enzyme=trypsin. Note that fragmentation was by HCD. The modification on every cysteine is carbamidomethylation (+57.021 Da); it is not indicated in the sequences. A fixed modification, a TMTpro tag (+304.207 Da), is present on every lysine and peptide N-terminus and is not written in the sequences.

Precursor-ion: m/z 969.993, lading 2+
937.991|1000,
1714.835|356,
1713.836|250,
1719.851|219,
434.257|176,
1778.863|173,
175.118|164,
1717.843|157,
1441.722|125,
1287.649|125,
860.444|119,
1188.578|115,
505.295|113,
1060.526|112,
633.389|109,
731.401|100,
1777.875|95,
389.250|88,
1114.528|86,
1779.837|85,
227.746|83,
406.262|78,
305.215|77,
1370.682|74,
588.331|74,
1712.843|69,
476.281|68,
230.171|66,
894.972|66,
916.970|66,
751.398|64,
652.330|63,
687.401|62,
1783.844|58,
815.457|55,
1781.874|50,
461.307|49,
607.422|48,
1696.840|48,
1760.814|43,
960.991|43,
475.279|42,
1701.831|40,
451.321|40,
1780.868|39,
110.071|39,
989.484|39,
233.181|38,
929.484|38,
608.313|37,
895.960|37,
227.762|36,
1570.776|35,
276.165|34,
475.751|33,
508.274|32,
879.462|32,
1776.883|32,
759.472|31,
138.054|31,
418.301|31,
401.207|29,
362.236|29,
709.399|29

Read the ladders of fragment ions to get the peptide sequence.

The precursor sits at m/z 969.993 with charge 2+, so the neutral mass is 1937.971 Da.

We read the y series from the C-terminus, starting from water plus a proton (19.018):
y1 175.118: +156.100 = R
y2 276.165: +101.047 = T
y3 389.250: +113.085 = L/I
y? 731.401: +342.151 = a stretch that the mass alone does not identify
y? 860.444: +129.043 = E
y? 989.484: +129.040 = E
y? 1060.526: +71.042 = A
y? 1188.578: +128.052 = Q
y? 1287.649: +99.071 = V
Step from the last y ion to MH+: 651.33 = a stretch that the mass alone does not identify

For the b series, read from the N-terminus and start from a proton (1.007):
b1 434.257: +433.250 = E with the terminal +304.21
b2 505.295: +71.038 = A
b3 652.330: +147.035 = M(+15.99)
b4 751.398: +99.068 = V
b5 879.462: +128.064 = Q

Putting the steps together: EAM(ox)VQAEE[342.151]LTR. This is not a full sequence. Each L may be isoleucine.

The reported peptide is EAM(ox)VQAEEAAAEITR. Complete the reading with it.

342.151: AAAE, 342.154 by calculation
Peptide mass: 1937.969 Da (calculated).

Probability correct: 99%
Assigned peaks: 175.118 is y1, 276.165 is y2, 305.215 is intact tag, 389.250 is y3, 406.262 is a1, 434.257 is b1, 505.295 is b2, 588.331 is b3-CH4SO, 652.330 is b3, 687.401 is b4-CH4SO, 731.401 is y7, 751.398 is b4, 815.457 is b5-CH4SO, 860.444 is y8, 879.462 is b5, 937.991 is parent-CH4SO^2, 960.991 is parent-H2O^2, 989.484 is y9, 1060.526 is y10, 1188.578 is y11, 1287.649 is y12, 1370.682 is y13-CH4SO, 1441.722 is y14-CH4SO